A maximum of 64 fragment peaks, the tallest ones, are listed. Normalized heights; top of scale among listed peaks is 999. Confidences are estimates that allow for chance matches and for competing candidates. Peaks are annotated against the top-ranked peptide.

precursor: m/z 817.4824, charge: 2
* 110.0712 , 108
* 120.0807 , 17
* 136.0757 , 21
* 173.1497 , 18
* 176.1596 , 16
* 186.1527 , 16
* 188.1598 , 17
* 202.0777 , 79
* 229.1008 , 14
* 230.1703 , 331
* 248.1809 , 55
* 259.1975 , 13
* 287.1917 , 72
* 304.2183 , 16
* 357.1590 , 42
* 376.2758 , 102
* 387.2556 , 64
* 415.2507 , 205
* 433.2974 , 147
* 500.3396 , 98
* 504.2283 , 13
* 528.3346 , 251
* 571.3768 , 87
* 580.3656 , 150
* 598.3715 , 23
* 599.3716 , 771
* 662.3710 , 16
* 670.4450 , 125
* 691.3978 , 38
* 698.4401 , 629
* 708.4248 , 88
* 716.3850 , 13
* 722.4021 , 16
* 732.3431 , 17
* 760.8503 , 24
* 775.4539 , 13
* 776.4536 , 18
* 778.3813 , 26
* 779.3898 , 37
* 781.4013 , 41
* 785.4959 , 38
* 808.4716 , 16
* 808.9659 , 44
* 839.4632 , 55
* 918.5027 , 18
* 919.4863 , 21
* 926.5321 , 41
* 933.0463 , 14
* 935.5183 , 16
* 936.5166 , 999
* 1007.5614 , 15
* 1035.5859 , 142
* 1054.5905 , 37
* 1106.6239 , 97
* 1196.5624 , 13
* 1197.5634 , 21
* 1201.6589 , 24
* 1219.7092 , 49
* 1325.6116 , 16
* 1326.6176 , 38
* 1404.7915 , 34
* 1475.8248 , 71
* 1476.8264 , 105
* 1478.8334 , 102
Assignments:
mz,ion
936.5166,y6
599.3716,b4
698.4401,b5
230.1703,whole tag
528.3346,b3
415.2507,b2
580.3656,y3
433.2974,y2
1035.5859,y7
670.4450,a5
376.2758,y1
500.3396,a3
1106.6239,y8
708.4248,y4
571.3768,a4
287.1917,b1
387.2556,a2
839.4632,y5
1219.7092,y9
808.9659,p-NH3^2
357.1590,internal-PMQ
926.5321,b7
691.3978,y4-NH3
1054.5905,b8
1201.6589,b9
919.4863,y6-NH3
120.0807,immonium F
808.4716,p-H2O^2
229.1008,internal-PM
259.1975,a1
504.2283,internal-PMQF
Ranking:
* (+229.16)-GQLAVPMQFGK(+229.16): 0.99
Modifications: a TMT 6/10/11-plex tag on the N-terminus and a TMT 6/10/11-plex tag on K11
Precursor error: +4.6 ppm
Bond coverage: 10 of 10
Stretches of unproven order: none

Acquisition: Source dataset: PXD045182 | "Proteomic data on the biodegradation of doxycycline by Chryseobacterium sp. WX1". Organism(s): Chryseobacterium sp. P567. Sample conditions: strain: WX1; material: cells; time: 24 h; medium: doxycycline degradation medium. The protease here was trypsin. Spectra from Orbitrap Exploris 480, fragmentation method HCD.